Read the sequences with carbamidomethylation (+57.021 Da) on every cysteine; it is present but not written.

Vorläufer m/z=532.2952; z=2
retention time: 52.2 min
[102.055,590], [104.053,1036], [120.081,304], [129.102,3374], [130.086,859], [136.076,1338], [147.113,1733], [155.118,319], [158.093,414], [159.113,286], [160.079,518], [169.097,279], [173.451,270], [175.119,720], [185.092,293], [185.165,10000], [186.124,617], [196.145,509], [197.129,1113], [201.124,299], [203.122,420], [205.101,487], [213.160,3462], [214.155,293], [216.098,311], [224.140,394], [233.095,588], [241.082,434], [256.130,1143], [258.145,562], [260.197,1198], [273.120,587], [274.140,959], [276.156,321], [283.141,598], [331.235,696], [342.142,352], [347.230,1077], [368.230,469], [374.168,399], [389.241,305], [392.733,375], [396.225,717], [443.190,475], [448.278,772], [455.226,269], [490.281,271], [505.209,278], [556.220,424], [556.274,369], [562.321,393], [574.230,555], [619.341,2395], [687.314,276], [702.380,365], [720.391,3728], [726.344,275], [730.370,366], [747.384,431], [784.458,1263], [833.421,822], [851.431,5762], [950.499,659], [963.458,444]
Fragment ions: y1 147.113, y2 260.197, y3 347.230, y4 448.278, y5 562.321, y6 619.341, y7 720.391, y8 851.431, y9 950.499, b2 213.160, y1-H2O 129.102, y1-NH3 130.086, y7-H2O 702.380, y8-H2O 833.421, a2 185.165, internal-SI 201.124, internal-MT-CO 205.101, internal-NT 216.098, internal-MT 233.095, internal-TGN 273.120, internal-TGNT 374.168, Imm-M 104.053
Leading candidate: LVMTGNTSIK
Estimated confidence: very strong, 99%
Lower-ranked matches: none
Precursor error: +1.4 ppm
Protein match: Autotransporter beta-domain protein (HMPREF0397_0488, D5RBA3)
Location: 732-741
Taxon: Fusobacterium nucleatum
Neutral mass: 1062.576 Da
Order not fixed by the main ion series: none

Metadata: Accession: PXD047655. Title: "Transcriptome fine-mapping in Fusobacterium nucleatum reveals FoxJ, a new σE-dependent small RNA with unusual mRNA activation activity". Organism(s): Fusobacterium nucleatum subsp. nucleatum ATCC 23726. Conditions of this sample: strain: ATCC 23726; material: cells; genome: NZ_CP028109.1. Proteins were cut into peptides with trypsin. Recorded with HCD fragmentation (instrument: Orbitrap Fusion).